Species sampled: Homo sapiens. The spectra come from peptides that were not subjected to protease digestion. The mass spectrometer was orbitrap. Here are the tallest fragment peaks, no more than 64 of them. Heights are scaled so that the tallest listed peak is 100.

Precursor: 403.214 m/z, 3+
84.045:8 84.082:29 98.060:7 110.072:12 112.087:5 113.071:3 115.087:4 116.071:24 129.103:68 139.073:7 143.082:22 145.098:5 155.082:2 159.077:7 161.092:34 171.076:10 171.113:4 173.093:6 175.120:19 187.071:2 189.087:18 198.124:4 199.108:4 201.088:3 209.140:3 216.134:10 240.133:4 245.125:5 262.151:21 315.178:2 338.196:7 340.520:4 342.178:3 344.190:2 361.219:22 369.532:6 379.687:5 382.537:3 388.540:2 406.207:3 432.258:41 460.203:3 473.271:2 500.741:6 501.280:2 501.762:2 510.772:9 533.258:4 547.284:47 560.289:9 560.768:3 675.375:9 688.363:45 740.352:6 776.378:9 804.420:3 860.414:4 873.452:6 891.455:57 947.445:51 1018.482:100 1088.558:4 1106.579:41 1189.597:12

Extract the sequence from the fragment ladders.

For the precursor at m/z 403.214 in charge state 3+, the neutral mass is 1206.620 Da.

y ladder, read from the C-terminal end, beginning with water plus a proton (19.018):
y1 175.120: +156.102 = R
y2 262.151: +87.031 = S
y3 361.219: +99.068 = V
y4 432.258: +71.039 = A
y5 547.284: +115.026 = D
y6 675.375: +128.091 = K
y7 804.420: +129.045 = E
y8 891.455: +87.035 = S
y10 1106.579: +215.124 = possibly K + S
Spacing between the final y ion and MH+: 101.05 = T

From a start of one proton (1.007), the b ions read from the N-terminal end:
b2 189.087: +188.080 = possibly G + M, or S + T
b 533.258: +344.171 = a stretch of undetermined residues
b 776.378: +243.120 = possibly D + K, or G + W, or R + S

Across the two ladders, b 189.087 to the complement of y 1106.579: 87.03 = S
Across the two ladders, b 189.087 to the complement of y 891.455: 128.09 = K

Calculated mass 1206.620 Da; matched peptide TSKSEKDAVSR.

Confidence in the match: 0.99
Fragment assignments: 84.045 -> immonium E-H2O | 84.082 -> immonium K-NH3 | 112.087 -> immonium R-NH3 | 159.077 -> DA-CO internal | 161.092 -> a2 | 171.076 -> b2-H2O | 171.113 -> AV internal | 175.120 -> y1 | 187.071 -> DA internal | 189.087 -> b2 | 198.124 -> SK-H2O internal | 216.134 -> SK internal | 245.125 -> y2-NH3 | 262.151 -> y2 | 338.196 -> y6++ | 340.520 -> y9+++ | 344.190 -> y3-NH3 | 361.219 -> y3 | 369.532 -> y10+++ | 379.687 -> b7-H2O++ | 432.258 -> y4 | 460.203 -> SEKD internal | 473.271 -> KSEK internal | 501.280 -> y9-H2O++ | 501.762 -> y9-NH3++ | 533.258 -> b5 | 547.284 -> y5 | 675.375 -> y6 | 776.378 -> b7 | 804.420 -> y7 | 873.452 -> y8-H2O | 891.455 -> y8 | 1088.558 -> y10-H2O | 1106.579 -> y10